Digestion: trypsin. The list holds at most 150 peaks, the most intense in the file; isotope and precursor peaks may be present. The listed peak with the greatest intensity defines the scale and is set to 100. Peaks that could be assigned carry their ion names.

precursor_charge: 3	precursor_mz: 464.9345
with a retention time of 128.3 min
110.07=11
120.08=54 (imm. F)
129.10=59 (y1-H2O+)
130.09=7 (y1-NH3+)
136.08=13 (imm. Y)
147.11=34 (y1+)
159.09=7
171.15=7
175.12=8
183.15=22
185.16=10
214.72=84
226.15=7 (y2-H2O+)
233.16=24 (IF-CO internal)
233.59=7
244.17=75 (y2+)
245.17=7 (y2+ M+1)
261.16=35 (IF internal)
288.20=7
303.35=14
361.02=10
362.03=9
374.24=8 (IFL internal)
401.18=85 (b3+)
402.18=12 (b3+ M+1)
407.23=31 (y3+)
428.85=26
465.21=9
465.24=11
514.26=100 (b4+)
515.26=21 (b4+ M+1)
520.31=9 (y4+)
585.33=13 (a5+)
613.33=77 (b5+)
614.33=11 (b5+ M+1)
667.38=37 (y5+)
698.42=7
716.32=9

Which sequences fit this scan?
REDIVIFLYPK (prob. 99%)

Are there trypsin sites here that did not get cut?
1 missed: after R1.

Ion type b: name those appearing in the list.
b3, b4 and b5.

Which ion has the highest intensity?
For m/z 514.26, the assignment is b4+: the first 4 residues (REDI), charge 1+.